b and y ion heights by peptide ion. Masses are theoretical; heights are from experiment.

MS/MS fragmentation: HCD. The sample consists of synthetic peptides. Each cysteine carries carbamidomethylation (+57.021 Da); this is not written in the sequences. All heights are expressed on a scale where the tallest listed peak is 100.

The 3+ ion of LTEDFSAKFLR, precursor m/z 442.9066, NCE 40
175.119	100	y1+
215.139	27	b2+
288.203	21	y2+
361.221	8	y6++
434.756	13	y7++
435.271	33	y3+
563.366	24	y4+
634.404	38	y5+
721.436	68	y6+
868.504	27	y7+
983.531	34	y8+

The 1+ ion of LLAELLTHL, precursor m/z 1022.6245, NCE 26
269.161	65	y2+
370.208	92	y3+
427.255	25	b4+
483.293	40	y4+
540.339	48	b5+
596.377	34	y5+
653.423	31	b6+
754.471	50	b7+
891.530	100	b8+
909.540	18	y8+

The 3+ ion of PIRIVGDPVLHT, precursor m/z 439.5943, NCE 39
120.066	10	y1+
184.126	34	b3++
211.144	10	b2+
240.668	18	b4++
257.124	100	y2+
283.668	19	y5++
290.202	7	b5++
318.713	3	b6++
341.182	2	y6++
367.245	59	b3+
370.208	16	y3+
376.227	30	b7++
424.753	4	b8++
480.329	16	b4+
566.330	8	y5+
579.398	3	b5+
636.419	8	b6+
738.378	1	y7+
751.446	56	b7+
848.499	4	b8+
947.567	5	b9+
1060.651	1	b10+

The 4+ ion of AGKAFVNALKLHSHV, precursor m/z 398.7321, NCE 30
110.071	34	immonium H
118.086	9	y1+
129.066	6	b2+
255.145	44	y2+
257.161	17	b3+
296.664	4	y5++
302.184	3	y8+++
340.198	2	y9+++
342.177	41	y3+
344.692	2	b7++
360.711	21	y6++
417.253	30	y7++
422.244	3	y11+++
452.772	45	y8++
475.266	100	b5+
479.236	36	y4+
488.621	2	y13+++
507.628	6	y14+++
509.793	47	y9++
559.327	9	y10++
574.335	24	b6+
592.320	42	y5+
632.862	6	y11++
668.380	15	y12++
669.388	4	b13++
688.378	7	b7+
720.415	28	y6+
833.499	11	y7+
904.536	5	y8+
1018.579	4	y9+

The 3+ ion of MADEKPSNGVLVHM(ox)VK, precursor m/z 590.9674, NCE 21
147.113	6	y1+
203.085	30	b2+
246.181	2	y2+
265.641	7	y4++
315.176	13	y5++
318.112	11	b3+
371.718	42	y6++
393.217	8	y3+
421.252	3	y7++
437.192	3	b8++
447.154	12	b4+
449.763	7	y8++
465.703	24	b9++
515.237	43	b10++
530.276	46	y4+
571.779	34	b11++
575.249	8	b5+
598.826	41	y11++
621.313	10	b12++
629.344	47	y5+
662.874	12	y12++
689.843	11	b13++
727.395	27	y13++
742.428	82	y6+
763.361	4	b14++
784.909	100	y14++
812.895	16	b15++
820.427	84	y15++
841.496	2	y7+
873.377	2	b8+
930.399	30	b9+
1029.467	33	b10+
1196.646	3	y11+
1241.620	2	b12+